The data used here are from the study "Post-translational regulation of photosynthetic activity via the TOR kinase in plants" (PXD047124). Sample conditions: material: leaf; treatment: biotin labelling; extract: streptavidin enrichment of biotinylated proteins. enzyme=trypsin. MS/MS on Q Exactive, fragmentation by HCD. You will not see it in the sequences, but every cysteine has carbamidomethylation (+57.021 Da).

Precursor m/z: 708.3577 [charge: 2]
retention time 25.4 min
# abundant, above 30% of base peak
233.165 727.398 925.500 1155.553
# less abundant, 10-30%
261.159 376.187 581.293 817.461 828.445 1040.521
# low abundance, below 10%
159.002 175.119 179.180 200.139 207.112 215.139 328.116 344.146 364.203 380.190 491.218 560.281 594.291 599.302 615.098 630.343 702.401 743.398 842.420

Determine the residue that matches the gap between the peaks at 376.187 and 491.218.
The match is aspartate (D): gap 115.031, residue mass 115.027.

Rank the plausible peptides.
* FIDDPTPPTGLDK 0.99

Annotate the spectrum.
233.165  a2
261.159  b2
328.116  internal-DDP
344.146  internal-IDD
364.203  y7^2+
376.187  b3
491.218  b4
581.293  internal-PPTGLD
630.343  y6
727.398  y7
828.445  y8
925.500  y9
1040.521  y10
1155.553  y11

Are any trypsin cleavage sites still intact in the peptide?
The peptide contains none.

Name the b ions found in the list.
b2, b3 and b4.

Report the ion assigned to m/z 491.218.
The annotation at m/z 491.218 is b4, which stands for the first 4 residues (FIDD), charge 1+.

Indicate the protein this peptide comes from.
Photosystem II 22 kDa protein, chloroplastic (psbS1, Q2LAH0), residues 166 to 178.